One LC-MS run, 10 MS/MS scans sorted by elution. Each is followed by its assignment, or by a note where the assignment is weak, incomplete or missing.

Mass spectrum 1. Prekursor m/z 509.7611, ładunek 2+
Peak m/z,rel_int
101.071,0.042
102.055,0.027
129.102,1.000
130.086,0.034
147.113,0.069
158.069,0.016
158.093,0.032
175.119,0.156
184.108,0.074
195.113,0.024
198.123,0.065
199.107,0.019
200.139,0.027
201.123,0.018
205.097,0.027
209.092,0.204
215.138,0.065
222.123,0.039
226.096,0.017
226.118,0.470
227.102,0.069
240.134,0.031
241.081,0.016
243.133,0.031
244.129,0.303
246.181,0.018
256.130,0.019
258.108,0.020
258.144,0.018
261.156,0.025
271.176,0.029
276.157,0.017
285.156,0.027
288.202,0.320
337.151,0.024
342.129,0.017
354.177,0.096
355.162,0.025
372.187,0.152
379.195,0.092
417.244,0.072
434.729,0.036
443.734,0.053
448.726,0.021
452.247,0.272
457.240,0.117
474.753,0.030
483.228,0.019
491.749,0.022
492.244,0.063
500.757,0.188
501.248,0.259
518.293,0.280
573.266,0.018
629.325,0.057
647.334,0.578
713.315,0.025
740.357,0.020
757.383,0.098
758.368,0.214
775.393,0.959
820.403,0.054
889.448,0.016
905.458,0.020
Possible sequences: {"DKQETELR": "99%"}
PTMs: none; Chemical formula: C41H71N13O17; Monoisotopic mass: 1017.5091 Da; Mass error: -1.4 ppm; Intensity explained: 69%; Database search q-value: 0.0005; Source protein: Chorismate synthase (AXG93_1154s1170, A0A176WSY8); Location: 381-388; Species: Marchantia polymorpha; Measured neutral mass: 1017.508 Da
Fragment annotation: 101.07 imm Q, 102.06 imm E, 158.09 y1-NH3, 175.12 y1, 215.14 int(EL-CO), 226.12 b2-H2O, 227.10 b2-NH3, 243.13 int(EL), 244.13 b2, 258.11 int(QE), 271.18 y2-NH3, 288.20 y2, 354.18 b3-H2O, 355.16 b3-NH3, 372.19 b3, 379.20 y6-H2O²⁺, 417.24 y3, 443.73 y7-NH3²⁺, 452.25 y7²⁺, 500.76 parent-H2O²⁺, 501.25 parent-NH3²⁺, 518.29 y4, 629.33 y5-H2O, 647.33 y5, 713.32 b6-H2O, 757.38 y6-H2O, 758.37 y6-NH3, 775.39 y6

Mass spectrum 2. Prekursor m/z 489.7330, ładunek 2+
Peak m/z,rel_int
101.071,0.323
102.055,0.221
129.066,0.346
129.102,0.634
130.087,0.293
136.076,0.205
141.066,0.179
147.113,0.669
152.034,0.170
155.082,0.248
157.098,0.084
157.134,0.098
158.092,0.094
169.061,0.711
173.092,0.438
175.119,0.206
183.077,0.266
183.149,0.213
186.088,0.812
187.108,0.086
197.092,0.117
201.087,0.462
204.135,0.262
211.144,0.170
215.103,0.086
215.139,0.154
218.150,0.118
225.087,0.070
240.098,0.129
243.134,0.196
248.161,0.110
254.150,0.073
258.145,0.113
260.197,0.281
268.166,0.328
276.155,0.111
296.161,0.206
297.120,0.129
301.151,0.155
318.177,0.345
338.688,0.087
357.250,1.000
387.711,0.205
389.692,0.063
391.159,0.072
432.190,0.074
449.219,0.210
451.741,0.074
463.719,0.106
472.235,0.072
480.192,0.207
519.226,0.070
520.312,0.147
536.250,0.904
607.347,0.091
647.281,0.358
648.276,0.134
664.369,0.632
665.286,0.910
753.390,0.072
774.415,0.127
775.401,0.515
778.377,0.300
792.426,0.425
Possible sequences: {"EAIESMNGK": "99%"}
PTMs: none; Chemical formula: C39H67N11O16S; Monoisotopic mass: 977.4488 Da; Mass error: +2.7 ppm; Intensity explained: 41%; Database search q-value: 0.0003; Measured neutral mass: 977.451 Da
Fragment annotation: 102.06 a1, 129.10 y1-H2O, 130.09 y1-NH3, 147.11 y1, 173.09 a2, 183.08 b2-H2O, 187.11 y2-NH3, 201.09 b2, 204.14 y2, 296.16 b3-H2O, 301.15 y3-NH3, 318.18 y3, 389.69 y7²⁺, 432.19 y4-NH3, 449.22 y4, 519.23 y5-NH3, 536.25 y5, 647.28 y6-H2O, 665.29 y6, 778.38 y7

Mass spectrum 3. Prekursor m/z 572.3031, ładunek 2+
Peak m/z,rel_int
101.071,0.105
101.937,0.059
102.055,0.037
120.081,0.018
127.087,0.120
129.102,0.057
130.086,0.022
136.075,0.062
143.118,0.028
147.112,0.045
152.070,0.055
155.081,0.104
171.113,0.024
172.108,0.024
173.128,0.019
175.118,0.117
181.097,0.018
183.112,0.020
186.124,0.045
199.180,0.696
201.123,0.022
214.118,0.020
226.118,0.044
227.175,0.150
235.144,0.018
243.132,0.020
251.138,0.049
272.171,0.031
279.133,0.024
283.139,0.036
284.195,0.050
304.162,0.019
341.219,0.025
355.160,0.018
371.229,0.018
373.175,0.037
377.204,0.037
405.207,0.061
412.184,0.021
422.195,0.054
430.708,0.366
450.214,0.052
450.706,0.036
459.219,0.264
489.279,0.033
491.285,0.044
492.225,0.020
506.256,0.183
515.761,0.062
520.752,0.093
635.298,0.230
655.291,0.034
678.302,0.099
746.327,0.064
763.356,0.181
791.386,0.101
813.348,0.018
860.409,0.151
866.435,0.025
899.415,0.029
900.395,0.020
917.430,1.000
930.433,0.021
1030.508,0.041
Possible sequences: {"LIGPQETTER": "99%"}
PTMs: none; Chemical formula: C48H82N14O18; Monoisotopic mass: 1142.5932 Da; Mass error: -1.3 ppm; Intensity explained: 79%; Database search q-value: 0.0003; Measured neutral mass: 1142.592 Da
Fragment annotation: 101.07 imm Q, 102.06 imm E, 127.09 int(GP-CO), 143.12 int(IG-CO), 155.08 int(GP), 171.11 int(IG), 175.12 y1, 199.18 a2, 226.12 int(PQ), 227.18 b2, 283.14 int(GPQ), 284.20 b3, 304.16 y2, 355.16 int(PQE), 373.18 y6-H2O²⁺, 405.21 y3, 412.18 int(GPQE), 422.20 y7-NH3²⁺, 430.71 y7²⁺, 450.21 y8-H2O²⁺, 450.71 y8-NH3²⁺, 459.22 y8²⁺, 506.26 y4, 515.76 y9²⁺, 635.30 y5, 746.33 y6-NH3, 763.36 y6, 860.41 y7, 899.42 y8-H2O, 900.40 y8-NH3, 917.43 y8, 1030.51 y9

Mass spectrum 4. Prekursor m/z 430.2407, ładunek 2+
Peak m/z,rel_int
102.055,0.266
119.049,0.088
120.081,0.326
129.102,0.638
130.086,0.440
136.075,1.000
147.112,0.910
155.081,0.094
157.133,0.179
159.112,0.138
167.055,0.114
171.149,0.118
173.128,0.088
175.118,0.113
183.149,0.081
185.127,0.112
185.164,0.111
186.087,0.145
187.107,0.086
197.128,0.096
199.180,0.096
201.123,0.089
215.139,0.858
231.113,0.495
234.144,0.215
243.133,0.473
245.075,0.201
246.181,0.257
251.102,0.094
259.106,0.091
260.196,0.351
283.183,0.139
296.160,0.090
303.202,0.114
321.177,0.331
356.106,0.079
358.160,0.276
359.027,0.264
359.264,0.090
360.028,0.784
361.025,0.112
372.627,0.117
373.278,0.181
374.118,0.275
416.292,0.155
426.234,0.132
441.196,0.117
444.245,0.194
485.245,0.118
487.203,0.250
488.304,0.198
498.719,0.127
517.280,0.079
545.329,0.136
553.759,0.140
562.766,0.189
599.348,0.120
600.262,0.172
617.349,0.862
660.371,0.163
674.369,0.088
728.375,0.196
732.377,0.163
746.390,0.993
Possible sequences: {"LEEDILK": "65%", "IEEDLIK": "35%"}
Mass alone cannot separate the I and L versions.
Measured neutral mass: 858.467 Da
Fragment annotation for the leading candidate: 102.06 imm E, 129.10 y1-H2O, 130.09 y1-NH3, 147.11 y1, 215.14 a2, 243.13 b2, 260.20 y2, 356.11 int(EED-H2O), 358.16 int(EDI), 373.28 y3, 374.12 int(EED), 487.20 b4, 488.30 y4, 617.35 y5, 728.38 y6-H2O, 746.39 y6

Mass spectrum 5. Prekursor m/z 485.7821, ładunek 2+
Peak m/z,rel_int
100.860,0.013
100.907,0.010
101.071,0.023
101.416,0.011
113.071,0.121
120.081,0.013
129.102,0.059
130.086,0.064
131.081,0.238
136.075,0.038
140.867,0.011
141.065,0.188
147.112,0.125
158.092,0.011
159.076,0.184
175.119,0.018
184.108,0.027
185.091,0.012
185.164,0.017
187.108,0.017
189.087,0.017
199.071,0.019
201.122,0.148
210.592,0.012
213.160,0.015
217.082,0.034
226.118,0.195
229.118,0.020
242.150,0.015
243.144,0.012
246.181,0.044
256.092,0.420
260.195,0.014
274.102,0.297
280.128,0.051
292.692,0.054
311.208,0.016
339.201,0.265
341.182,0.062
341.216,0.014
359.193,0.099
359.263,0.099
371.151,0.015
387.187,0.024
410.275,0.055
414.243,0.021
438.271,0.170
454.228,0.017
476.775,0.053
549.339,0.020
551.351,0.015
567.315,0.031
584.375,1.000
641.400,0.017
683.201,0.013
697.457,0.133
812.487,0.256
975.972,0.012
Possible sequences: {"GTDIPQLVK": "99%"}
PTMs: none; Chemical formula: C43H75N11O14; Monoisotopic mass: 969.5495 Da; Mass error: +0.2 ppm; Intensity explained: 87%; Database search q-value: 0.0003; Measured neutral mass: 969.550 Da
Fragment annotation: 101.07 imm Q, 129.10 y1-H2O, 130.09 y1-NH3, 131.08 a2, 141.07 b2-H2O, 147.11 y1, 159.08 b2, 185.16 int(LV-CO), 189.09 int(TD-CO), 199.07 int(TD-H2O), 201.12 int(DI-CO), 213.16 int(LV), 217.08 int(TD), 226.12 int(PQ), 229.12 int(DI), 242.15 int(QL), 246.18 y2, 256.09 b3-H2O, 274.10 b3, 292.69 y5²⁺, 339.20 int(IPQ), 341.22 int(QLV), 359.19 a4, 359.26 y3, 387.19 b4, 438.27 int(PQLV), 454.23 int(DIPQ), 476.78 parent-H2O²⁺, 584.38 y5, 697.46 y6, 812.49 y7

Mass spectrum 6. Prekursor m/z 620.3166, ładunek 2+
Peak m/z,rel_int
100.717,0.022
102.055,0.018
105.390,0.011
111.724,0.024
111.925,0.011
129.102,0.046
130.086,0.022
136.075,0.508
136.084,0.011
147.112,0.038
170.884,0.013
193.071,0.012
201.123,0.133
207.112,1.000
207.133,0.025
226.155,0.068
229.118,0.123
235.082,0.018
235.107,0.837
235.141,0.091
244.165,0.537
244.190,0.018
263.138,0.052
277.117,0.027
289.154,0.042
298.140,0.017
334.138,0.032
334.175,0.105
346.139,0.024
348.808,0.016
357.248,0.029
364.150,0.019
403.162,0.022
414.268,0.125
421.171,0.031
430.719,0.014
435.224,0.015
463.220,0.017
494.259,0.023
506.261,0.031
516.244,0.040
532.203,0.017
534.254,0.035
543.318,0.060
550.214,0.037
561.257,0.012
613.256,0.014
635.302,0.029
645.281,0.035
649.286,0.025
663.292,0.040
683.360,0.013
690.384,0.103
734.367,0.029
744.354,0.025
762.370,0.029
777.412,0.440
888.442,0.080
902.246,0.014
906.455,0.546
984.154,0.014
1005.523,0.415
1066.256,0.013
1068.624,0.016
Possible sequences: {"AYVESFEGLPK": "99%"}
PTMs: none; Chemical formula: C58H86N12O18; Monoisotopic mass: 1238.6183 Da; Mass error: +0.3 ppm; Intensity explained: 88%; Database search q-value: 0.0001; Measured neutral mass: 1238.619 Da
Fragment annotation: 102.06 imm E, 129.10 y1-H2O, 130.09 y1-NH3, 136.08 imm Y, 147.11 y1, 201.12 int(VE-CO), 207.11 a2, 226.16 y2-H2O, 229.12 int(VE), 235.11 b2, 235.14 int(YV-CO), 244.17 y2, 263.14 int(YV), 277.12 int(FE), 334.14 int(FEG), 334.18 b3, 346.14 int(ESF-H2O), 357.25 y3, 364.15 int(ESF), 414.27 y4, 421.17 int(SFEG), 435.22 a4, 463.22 b4, 494.26 y9-H2O²⁺, 543.32 y5, 690.38 y6, 777.41 y7, 888.44 y8-H2O, 906.46 y8, 1005.52 y9

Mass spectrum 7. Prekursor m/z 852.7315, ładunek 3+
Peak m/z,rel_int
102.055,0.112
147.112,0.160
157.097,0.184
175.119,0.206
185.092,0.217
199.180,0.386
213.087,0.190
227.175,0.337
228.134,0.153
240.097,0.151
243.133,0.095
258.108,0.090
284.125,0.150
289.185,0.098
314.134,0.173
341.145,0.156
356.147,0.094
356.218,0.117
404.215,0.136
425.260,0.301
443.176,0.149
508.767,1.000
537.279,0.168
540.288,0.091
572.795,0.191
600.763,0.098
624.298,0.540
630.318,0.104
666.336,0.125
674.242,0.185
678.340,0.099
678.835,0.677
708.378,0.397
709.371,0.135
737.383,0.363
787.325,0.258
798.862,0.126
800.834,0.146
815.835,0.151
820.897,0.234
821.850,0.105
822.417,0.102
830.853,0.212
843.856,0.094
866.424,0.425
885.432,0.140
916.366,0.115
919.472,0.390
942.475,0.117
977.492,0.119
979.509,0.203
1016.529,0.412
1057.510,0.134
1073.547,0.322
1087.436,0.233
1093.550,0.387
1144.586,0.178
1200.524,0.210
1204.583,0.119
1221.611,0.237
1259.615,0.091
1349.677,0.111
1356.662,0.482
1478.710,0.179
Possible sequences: {"SPEEC[+57.0215]AIEGNLPDAGPPNPADHLR": "99%"}
PTMs: carbamidomethylation on C5; Chemical formula: C107H166N32O39S; Monoisotopic mass: 2555.1711 Da; Mass error: +0.6 ppm; Intensity explained: 58%; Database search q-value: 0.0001; Source protein: Plant heme peroxidase family profile domain-containing protein (AXG93_4697s1380, A0A176VQC6); Location: 443-466; Species: Marchantia polymorpha; Measured neutral mass: 2555.173 Da
Fragment annotation: 102.06 imm E, 157.10 a2, 175.12 y1, 185.09 b2, 213.09 int(PD), 228.13 int(NL), 243.13 int(IE), 284.13 int(PDA), 314.13 b3, 341.15 int(PDAG), 356.15 int(PEE), 425.26 y3, 443.18 b4, 508.77 y9²⁺, 537.28 y10²⁺, 540.29 y4, 572.80 y11²⁺, 674.24 b6, 678.84 y13²⁺, 708.38 y6, 787.33 b7, 822.42 y7, 885.43 y17²⁺, 916.37 b8, 919.47 y8, 977.49 y19²⁺, 1016.53 y9, 1057.51 y20²⁺, 1073.55 y10, 1087.44 b10, 1144.59 y11, 1200.52 b11, 1259.62 y12, 1356.66 y13
Apparently also in the isolation window: LLEQQNLEIGYDAAK/2 at m/z 852.94, with 147.11 y1, 227.18 b2, 289.19 y3, 356.22 b3, 404.22 y4, 624.30 y6, 737.38 y7, 866.42 y8, 979.51 y9, 1093.55 y10, 1221.61 y11, 1478.71 y13

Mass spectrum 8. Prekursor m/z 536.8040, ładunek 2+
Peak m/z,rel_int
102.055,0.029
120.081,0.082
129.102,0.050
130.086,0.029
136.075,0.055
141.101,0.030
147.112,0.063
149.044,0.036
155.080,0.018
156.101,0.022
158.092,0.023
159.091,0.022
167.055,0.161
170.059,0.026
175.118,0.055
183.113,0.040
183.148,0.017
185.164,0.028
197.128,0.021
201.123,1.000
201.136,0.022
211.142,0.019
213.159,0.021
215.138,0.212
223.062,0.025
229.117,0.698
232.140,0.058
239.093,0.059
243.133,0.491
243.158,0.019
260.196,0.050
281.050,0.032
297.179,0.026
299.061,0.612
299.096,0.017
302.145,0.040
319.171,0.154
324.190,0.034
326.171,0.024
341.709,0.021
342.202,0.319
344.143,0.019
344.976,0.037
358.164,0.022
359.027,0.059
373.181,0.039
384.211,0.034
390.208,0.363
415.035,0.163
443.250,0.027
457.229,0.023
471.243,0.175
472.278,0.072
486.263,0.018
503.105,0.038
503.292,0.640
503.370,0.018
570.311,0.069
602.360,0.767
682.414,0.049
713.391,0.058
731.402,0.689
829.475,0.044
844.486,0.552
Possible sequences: {"DILEVLASGR": "50%", "DILEVIASGR": "50%"}
Mass alone cannot separate the I and L versions.
Measured neutral mass: 1071.593 Da
Fragment annotation for the leading candidate: 102.06 imm E, 158.09 y1-NH3, 175.12 y1, 185.16 int(VL-CO), 201.12 a2, 213.16 int(VL), 215.14 int(LE-CO), 229.12 b2, 232.14 y2, 243.13 int(LE), 302.15 y3-NH3, 319.17 y3, 324.19 b3-H2O, 342.20 b3, 373.18 y4-NH3, 390.21 y4, 443.25 a4, 471.24 b4, 486.26 y5-NH3, 503.29 y5, 570.31 b5, 602.36 y6, 713.39 y7-H2O, 731.40 y7, 844.49 y8

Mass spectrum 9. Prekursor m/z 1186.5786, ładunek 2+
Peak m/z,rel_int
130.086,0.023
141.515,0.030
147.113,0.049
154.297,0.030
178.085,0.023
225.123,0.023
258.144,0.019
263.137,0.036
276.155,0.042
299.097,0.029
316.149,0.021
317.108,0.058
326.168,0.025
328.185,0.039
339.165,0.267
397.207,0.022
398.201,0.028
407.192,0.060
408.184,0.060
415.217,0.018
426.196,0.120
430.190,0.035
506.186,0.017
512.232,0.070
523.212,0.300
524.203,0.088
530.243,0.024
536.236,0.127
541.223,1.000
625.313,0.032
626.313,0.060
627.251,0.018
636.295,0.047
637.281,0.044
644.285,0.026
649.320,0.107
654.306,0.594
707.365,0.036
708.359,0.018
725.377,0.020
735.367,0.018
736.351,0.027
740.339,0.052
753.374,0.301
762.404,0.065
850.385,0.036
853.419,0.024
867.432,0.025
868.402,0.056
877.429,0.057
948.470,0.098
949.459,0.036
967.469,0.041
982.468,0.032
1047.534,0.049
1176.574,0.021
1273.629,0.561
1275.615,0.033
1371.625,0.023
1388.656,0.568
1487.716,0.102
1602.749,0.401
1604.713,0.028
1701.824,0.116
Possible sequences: {"QLNSDLVDVDPEVADIIEMEK": "99%"}
PTMs: none; Chemical formula: C101H166N24O39S; Monoisotopic mass: 2371.1465 Da; Mass error: -1.6 ppm; Intensity explained: 81%; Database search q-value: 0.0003; Source protein: Serine hydroxymethyltransferase (AXG93_3384s1220, A0A176WEH5); Location: 57-77; Species: Marchantia polymorpha; Measured neutral mass: 2371.143 Da
Fragment annotation: 130.09 y1-NH3, 147.11 y1, 225.12 b2-NH3, 258.14 y2-H2O, 276.16 y2, 299.10 int(NSD-H2O), 316.15 int(SDL), 317.11 int(NSD), 326.17 int(PEV), 328.19 int(DLV), 339.17 b3-NH3, 397.21 int(PEVA), 407.19 y3, 415.22 int(SDLV), 426.20 b4-NH3, 430.19 int(LNSD), 512.23 int(PEVAD), 536.24 y4, 541.22 b5-NH3, 625.31 int(PEVADI), 649.32 y5, 654.31 b6-NH3, 735.37 y13-H2O²⁺, 753.37 b7-NH3, 762.40 y6, 868.40 b8-NH3, 877.43 y7, 948.47 y8, 967.47 b9-NH3, 1047.53 y9, 1176.57 y10, 1273.63 y11, 1371.63 y12-NH3, 1388.66 y12, 1487.72 y13, 1602.75 y14, 1701.82 y15

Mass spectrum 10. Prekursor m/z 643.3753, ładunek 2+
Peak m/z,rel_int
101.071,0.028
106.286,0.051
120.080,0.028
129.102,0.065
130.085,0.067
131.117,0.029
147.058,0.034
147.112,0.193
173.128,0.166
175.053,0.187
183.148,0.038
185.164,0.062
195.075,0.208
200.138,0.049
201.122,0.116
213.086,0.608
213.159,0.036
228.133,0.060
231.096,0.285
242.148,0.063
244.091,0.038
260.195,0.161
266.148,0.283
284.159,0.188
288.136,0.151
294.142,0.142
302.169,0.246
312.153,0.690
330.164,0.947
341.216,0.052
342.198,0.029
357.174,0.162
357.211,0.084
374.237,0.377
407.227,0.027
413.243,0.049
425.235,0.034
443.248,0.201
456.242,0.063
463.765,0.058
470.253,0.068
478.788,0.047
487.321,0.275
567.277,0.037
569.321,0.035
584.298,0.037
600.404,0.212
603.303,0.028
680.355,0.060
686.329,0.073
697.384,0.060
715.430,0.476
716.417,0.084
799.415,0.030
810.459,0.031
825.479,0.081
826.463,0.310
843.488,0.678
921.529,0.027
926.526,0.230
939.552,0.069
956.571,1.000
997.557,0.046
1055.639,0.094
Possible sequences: {"[+42.0106]-STVLQDLLNLK": "90%"}
PTMs: acetylation on the N-terminus; Chemical formula: C57H100N14O19; Monoisotopic mass: 1284.7289 Da; Mass error: +5.5 ppm; Intensity explained: 79%; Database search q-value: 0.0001; Measured neutral mass: 1284.736 Da
Fragment annotation: 101.07 imm Q, 129.10 y1-H2O, 130.09 y1-NH3, 147.11 y1, 173.13 int(TV-CO), 185.16 int(VL-CO), 200.14 int(LN-CO), 201.12 int(TV), 213.09 b2-H2O, 213.16 int(VL), 228.13 int(LN), 231.10 b2, 242.15 int(LQ), 244.09 int(QD), 260.20 y2, 302.17 a3, 312.15 b3-H2O, 330.16 b3, 341.22 int(VLQ), 342.20 int(DLL), 357.17 int(LQD), 357.21 y3-NH3, 374.24 y3, 413.24 y7-H2O²⁺, 425.24 b4-H2O, 443.25 b4, 456.24 int(VLQD), 478.79 y8²⁺, 487.32 y4, 600.40 y5, 686.33 b6, 715.43 y6, 799.42 b7, 825.48 y7-H2O, 826.46 y7-NH3, 843.49 y7, 939.55 y8-NH3, 956.57 y8, 1055.64 y9

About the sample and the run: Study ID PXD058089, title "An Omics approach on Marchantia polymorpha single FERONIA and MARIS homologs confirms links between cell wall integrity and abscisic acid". Sampled organism(s): Marchantia polymorpha. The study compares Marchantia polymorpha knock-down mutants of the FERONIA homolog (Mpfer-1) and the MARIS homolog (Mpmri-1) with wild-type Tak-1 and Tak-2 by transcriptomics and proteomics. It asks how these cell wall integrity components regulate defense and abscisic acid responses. Cleaved with trypsin. MS/MS on Q Exactive Plus, fragmentation by HCD.